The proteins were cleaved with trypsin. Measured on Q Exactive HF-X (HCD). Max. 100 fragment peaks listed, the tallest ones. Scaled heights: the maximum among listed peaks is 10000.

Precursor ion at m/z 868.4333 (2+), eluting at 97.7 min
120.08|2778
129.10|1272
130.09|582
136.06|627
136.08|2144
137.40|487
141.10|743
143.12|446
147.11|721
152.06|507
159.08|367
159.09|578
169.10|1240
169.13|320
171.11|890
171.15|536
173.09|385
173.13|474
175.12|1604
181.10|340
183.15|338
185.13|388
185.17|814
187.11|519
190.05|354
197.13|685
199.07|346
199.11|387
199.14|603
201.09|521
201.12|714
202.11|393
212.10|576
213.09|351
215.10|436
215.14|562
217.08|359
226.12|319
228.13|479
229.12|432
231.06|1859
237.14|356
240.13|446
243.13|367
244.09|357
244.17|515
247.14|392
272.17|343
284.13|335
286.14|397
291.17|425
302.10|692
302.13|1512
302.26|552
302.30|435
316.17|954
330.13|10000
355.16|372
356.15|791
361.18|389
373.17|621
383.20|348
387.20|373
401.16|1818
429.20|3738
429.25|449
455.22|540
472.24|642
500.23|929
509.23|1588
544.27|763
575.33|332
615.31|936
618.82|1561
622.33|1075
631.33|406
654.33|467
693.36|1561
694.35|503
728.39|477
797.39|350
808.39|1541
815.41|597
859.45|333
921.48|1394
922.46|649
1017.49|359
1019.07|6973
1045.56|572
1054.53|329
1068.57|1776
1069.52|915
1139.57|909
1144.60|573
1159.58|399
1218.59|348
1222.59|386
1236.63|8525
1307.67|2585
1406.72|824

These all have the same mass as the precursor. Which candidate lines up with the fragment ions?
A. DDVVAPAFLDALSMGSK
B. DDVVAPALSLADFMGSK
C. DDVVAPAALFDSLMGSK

Answer: A

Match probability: 0.99
Identified fragments: 330.13 b3, 1236.63 y12, 429.20 b4, 120.08 immonium F, 1307.67 y13, 231.06 b2, 509.23 y5, 618.82 y12^2, 693.36 y7, 808.39 y8, 302.13 a3, 921.48 y9, 129.10 y1-H2O, 169.10 int(AP), 622.33 y6, 316.17 int(PAF), 615.31 int(PAFLDA), 500.23 b5, 1139.57 y11, 171.11 int(VA), 1406.72 y14, 544.27 int(PAFLD), 141.10 int(AP-CO), 147.11 y1, 201.12 int(LS), 472.24 a5, 199.14 int(VV), 815.41 b8, 130.09 y1-NH3, 171.15 int(VV-CO), 187.11 int(DV-CO), 173.13 int(LS-CO), 654.33 y13^2, 143.12 int(VA-CO), 240.13 int(APA), 215.10 int(DV), 229.12 int(LD), 291.17 y3, 185.13 int(AL), 797.39 b8-H2O